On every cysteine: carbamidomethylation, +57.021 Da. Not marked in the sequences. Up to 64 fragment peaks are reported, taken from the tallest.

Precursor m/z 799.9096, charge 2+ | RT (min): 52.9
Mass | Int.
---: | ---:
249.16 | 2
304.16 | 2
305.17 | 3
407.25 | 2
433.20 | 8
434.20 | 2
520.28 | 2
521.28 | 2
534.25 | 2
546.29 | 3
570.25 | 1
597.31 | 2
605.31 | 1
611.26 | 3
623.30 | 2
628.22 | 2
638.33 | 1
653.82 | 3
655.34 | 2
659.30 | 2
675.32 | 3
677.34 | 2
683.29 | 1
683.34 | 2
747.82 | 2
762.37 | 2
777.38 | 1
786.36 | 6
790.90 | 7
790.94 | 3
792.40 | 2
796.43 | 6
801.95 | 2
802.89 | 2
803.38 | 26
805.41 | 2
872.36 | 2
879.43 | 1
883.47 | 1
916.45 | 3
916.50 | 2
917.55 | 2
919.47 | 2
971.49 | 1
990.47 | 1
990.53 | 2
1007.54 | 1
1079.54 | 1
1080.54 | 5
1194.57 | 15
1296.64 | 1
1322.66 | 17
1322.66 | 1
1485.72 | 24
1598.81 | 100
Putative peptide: IYKDYIQEIEER, secure
PTMs: none | Elemental formula: C72H111N17O24 | Calculated mass: 1597.7988 Da | Share of listed intensity explained: 76% | Bond coverage: 10 of 11 | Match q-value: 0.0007 | Specificity: one end was not made by the enzyme | Residues the ladder does not order: E11-R12
Ion assignments: y2 = 304.16; y3 = 433.20; y4 = 546.29; y5 = 675.32; y6 = 803.38; y8 = 1079.54; y9 = 1194.57; y10 = 1322.66; y11 = 1485.72; b4 = 520.28; b5 = 683.34; b6 = 796.43; y6-17 = 786.36; a2 = 249.16; a5 = 655.34; parent-18^2 = 790.90; parent = 1598.81; internal-YKDY = 570.25

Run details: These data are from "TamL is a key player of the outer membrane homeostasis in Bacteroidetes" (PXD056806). This sample is of Flavobacterium johnsoniae origin. Conditions of this sample: medium: CYE medium. Proteolytic enzyme: trypsin. Instrument | timsTOF Pro.